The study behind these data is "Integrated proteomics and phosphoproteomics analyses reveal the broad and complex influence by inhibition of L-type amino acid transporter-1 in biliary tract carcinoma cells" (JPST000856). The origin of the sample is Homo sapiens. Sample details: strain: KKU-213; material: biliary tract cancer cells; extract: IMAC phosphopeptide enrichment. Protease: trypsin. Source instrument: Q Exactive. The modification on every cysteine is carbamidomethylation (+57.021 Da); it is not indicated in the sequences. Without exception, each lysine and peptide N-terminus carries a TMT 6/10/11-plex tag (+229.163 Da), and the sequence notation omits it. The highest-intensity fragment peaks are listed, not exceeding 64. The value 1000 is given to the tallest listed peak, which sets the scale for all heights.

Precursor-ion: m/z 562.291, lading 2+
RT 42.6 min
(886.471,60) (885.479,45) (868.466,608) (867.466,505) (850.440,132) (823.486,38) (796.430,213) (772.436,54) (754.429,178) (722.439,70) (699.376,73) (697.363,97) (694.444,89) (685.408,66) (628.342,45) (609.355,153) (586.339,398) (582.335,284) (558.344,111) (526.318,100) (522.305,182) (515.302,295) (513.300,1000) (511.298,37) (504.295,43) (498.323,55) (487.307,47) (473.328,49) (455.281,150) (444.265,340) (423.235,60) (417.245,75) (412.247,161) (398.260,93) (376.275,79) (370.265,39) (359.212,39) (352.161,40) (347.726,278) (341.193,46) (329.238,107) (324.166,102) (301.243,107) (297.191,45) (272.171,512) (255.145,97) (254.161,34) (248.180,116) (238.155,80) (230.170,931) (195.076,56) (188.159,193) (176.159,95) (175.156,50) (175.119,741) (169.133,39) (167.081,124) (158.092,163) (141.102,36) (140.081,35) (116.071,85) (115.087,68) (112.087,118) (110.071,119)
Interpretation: VDAAVS(+79.97)PR [99%]
Modifications: phosphorylation on S6; Formula: C42[13C]4H80N12[15N]O17P; From protein: Msx2-interacting protein (SPEN, Q96T58); Location: 2096-2103; Protein's organism: Homo sapiens; Residues the ladder does not order: none
Peak labels: immonium R-NH3 = 112.087 | y1-NH3 = 158.092 | y1 = 175.119 | whole tag = 230.170 | y2-H2O = 254.161 | y2-NH3 = 255.145 | y2 = 272.171 | a1 = 301.243 | b1 = 329.238 | y3-H3PO4 = 341.193 | b2 = 444.265 | a3 = 487.307 | y5-H3PO4 = 511.298 | prec-H3PO4²⁺ = 513.300 | b3 = 515.302 | a4 = 558.344 | y6-H3PO4 = 582.335 | b4 = 586.339 | b5 = 685.408 | y7-H3PO4 = 697.363 | b6-H3PO4 = 754.429